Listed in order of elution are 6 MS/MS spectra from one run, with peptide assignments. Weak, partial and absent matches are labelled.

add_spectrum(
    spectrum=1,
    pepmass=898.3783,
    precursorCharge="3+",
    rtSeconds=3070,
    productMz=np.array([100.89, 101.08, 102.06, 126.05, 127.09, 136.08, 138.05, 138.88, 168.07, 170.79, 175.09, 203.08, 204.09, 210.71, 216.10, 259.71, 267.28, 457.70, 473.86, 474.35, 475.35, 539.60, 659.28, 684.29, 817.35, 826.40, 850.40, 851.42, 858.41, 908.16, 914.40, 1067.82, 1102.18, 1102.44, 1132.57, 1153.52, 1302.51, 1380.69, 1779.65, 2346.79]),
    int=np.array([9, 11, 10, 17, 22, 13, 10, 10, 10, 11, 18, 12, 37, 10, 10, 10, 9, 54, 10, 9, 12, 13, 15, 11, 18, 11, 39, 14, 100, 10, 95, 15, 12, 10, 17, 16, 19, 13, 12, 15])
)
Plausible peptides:
1) AMSDVDDRGDSQLDSGEPSASSM[Oxidation]YR at M+1 [tentative, 60%]
2) another sequence or form [tentative, 40%]
Fragment assignments: immonium E (102.06), immonium Y (136.08), a2 (175.09), b2 (203.08), y8++ (457.70), y5 (659.28), y7 (817.35), y8-CH4SO (850.40), y8 (914.40), y12 (1302.51)

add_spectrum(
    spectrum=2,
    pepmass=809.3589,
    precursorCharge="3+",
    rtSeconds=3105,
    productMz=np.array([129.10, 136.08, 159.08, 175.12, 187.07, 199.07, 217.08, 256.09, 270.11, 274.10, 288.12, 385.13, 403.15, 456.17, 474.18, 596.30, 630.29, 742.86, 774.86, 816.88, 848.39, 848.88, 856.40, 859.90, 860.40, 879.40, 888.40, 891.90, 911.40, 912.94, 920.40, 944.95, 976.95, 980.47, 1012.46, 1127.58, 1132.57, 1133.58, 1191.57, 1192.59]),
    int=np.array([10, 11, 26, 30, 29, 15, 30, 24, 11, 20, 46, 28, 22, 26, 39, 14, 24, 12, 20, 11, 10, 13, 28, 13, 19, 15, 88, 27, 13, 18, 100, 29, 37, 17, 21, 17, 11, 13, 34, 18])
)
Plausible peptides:
1) DASEALGSM[Oxidation]GNDAPLAM[Dioxidation]MSERPK [doubtful, 20%]
2) DASEALGSM[Oxidation]GNDAPLAMM[Dioxidation]SERPK [doubtful, 20%]
3) another sequence or form [tentative, 60%]
The site of the modification is ambiguous.
Fragment assignments under the best match: y1-H2O (129.10), a2 (159.08), b2 (187.07), internal SE-H2O (199.07), internal SE (217.08), b3-H2O (256.09), internal ASE-H2O (270.11), b3 (274.10), internal ASE (288.12), b4-H2O (385.13), b4 (403.15), b5-H2O (456.17), b5 (474.18), y10++ (596.30), y14++ (774.86), y15++ (848.39), y16-CH4SO++ (859.90), y16-CH4SO++ isotope (860.40), y17-CH4SO++ (888.40), y16++ (891.90), y17-H2O++ (911.40), y17++ (920.40), y18-CH4SO++ (944.95), y18++ (976.95), y19-CH4SO++ (980.47), y19++ (1012.46), y10 (1191.57)

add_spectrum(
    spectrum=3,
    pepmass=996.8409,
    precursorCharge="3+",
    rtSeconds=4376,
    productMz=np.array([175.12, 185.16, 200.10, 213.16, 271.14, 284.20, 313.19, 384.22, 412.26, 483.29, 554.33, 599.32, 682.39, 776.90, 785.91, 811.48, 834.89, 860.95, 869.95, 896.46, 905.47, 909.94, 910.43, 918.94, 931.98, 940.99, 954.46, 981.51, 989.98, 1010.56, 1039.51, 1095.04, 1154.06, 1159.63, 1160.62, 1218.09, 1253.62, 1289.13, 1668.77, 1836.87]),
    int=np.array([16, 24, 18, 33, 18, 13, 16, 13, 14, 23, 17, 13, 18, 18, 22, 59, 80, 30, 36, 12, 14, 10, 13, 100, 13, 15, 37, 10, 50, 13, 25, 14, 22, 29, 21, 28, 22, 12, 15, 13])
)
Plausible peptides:
1) VLAQAAGATQVAAPAPGSTS[Phospho]PNHPGAAAGLVR [leaning, 70%]
2) VLAQAAGATQVAAPAPGS[Phospho]TSPNHPGAAAGLVR [doubtful, 10%]
3) VLAQAAGATQVAAPAPGST[Phospho]SPNHPGAAAGLVR [doubtful, 5%]
The site of the modification is ambiguous.
Fragment assignments under the best match: y1 (175.12), a2 (185.16), internal AQ (200.10), b2 (213.16), internal AQA (271.14), b3 (284.20), internal LAQ (313.19), internal LAQA (384.22), b4 (412.26), b5 (483.29), b6 (554.33), b8 (682.39), y17-H3PO4++ (785.91), y9 (811.48), y17++ (834.89), y19-H3PO4++ (869.95), y20-H3PO4++ (905.47), y19-H2O++ (909.94), y19-NH3++ (910.43), y19++ (918.94), y21-H3PO4++ (940.99), y20++ (954.46), y21++ (989.98), b11 (1010.56), y22++ (1039.51), y23-NH3++ (1095.04), y24++ (1154.06), y12 (1159.63), y26++ (1218.09), y27++ (1253.62), y28++ (1289.13), y17 (1668.77), y19 (1836.87)

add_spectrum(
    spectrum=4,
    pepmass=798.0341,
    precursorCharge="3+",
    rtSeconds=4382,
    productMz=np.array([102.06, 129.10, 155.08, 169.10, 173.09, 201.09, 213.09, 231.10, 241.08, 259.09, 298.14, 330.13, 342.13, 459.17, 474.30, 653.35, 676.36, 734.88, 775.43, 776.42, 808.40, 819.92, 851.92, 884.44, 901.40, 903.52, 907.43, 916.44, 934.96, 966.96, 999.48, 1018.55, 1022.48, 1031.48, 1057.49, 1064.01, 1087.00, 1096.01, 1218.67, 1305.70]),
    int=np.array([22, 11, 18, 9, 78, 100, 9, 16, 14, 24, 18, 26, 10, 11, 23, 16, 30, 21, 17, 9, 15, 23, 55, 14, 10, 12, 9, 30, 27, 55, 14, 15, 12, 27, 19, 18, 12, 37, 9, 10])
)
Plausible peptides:
1) AEEETESM[Oxidation]YSSIDKVSDVISR at M+1 [confident, 99%]
Fragment assignments: immonium E (102.06), a2 (173.09), b2 (201.09), internal ET-H2O (213.09), internal ET (231.10), internal EE-H2O (241.08), internal EE (259.09), b3 (330.13), b4 (459.17), y4 (474.30), y12++ (653.35), y6 (676.36), y13++ (734.88), y7 (775.43), y14++ (808.40), y15-CH4SO++ (819.92), y15++ (851.92), y16-CH4SO++ (884.44), y8 (903.52), y16-H2O++ (907.43), y16++ (916.44), y17-CH4SO++ (934.96), y17++ (966.96), y18-CH4SO++ (999.48), y9 (1018.55), y18-H2O++ (1022.48), y18++ (1031.48), y19-CH4SO++ (1064.01), y19-H2O++ (1087.00), y19++ (1096.01), y11 (1218.67), y12 (1305.70)

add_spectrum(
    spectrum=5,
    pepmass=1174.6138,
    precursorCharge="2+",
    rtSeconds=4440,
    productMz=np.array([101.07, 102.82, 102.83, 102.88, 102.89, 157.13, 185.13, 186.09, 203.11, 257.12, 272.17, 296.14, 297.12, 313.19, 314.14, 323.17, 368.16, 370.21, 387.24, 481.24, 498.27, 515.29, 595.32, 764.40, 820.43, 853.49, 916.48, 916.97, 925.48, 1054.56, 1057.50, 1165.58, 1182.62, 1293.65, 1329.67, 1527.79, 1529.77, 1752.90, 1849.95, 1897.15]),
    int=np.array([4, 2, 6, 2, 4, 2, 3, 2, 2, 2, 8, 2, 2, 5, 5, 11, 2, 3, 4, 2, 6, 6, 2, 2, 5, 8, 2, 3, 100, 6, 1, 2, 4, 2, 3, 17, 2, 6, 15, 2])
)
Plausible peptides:
1) ALQGQPPQPTFQGGSPQIGSVPR at M+1 [confident, 99%]
Fragment assignments: immonium Q (101.07), a2 (157.13), b2 (185.13), internal QG (186.09), y2 (272.17), b3 (313.19), internal QGQ (314.14), internal QPP (323.17), b4 (370.21), b5-NH3 (481.24), b5 (498.27), y5 (515.29), b6 (595.32), y15++ (764.40), b8 (820.43), y8 (853.49), y18-H2O++ (916.48), y18-NH3++ (916.97), y18++ (925.48), y11 (1054.56), y12 (1182.62), b12 (1293.65), y15 (1527.79), y17 (1752.90), y18 (1849.95)

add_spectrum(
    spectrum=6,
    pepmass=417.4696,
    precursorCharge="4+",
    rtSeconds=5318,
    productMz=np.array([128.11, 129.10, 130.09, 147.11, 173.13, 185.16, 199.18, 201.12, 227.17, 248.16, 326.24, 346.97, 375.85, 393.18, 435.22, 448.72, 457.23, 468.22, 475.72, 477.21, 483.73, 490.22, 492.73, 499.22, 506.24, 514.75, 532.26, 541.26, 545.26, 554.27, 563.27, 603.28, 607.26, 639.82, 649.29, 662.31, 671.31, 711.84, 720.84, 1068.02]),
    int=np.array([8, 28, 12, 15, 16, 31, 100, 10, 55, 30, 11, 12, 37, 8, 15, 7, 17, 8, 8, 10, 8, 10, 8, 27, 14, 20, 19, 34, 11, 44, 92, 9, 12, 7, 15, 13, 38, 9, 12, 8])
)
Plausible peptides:
1) LIVTDPDSVLNTLTK and a calcium ion in place of two protons (+37.947 Da), position not fixed by the fragments [tentative, 40%]
2) another sequence or form [tentative, 60%]
Fragment assignments: y1-H2O (129.10), y1-NH3 (130.09), y1 (147.11), internal VT-CO (173.13), a2 (199.18), internal VT (201.12), b2 (227.17), y2 (248.16), b3 (326.24), y9-NH3++ (506.24), y9++ (514.75), y10-H2O++ (554.27), y10++ (563.27), y12-H2O++ (662.31), y12++ (671.31), y13-H2O++ (711.84), y13++ (720.84)

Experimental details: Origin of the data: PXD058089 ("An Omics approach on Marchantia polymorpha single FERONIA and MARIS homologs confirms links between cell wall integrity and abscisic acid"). The biological source of the sample is Marchantia polymorpha. Peptides were produced with trypsin as the protease. Spectra were recorded on Q Exactive Plus using HCD fragmentation.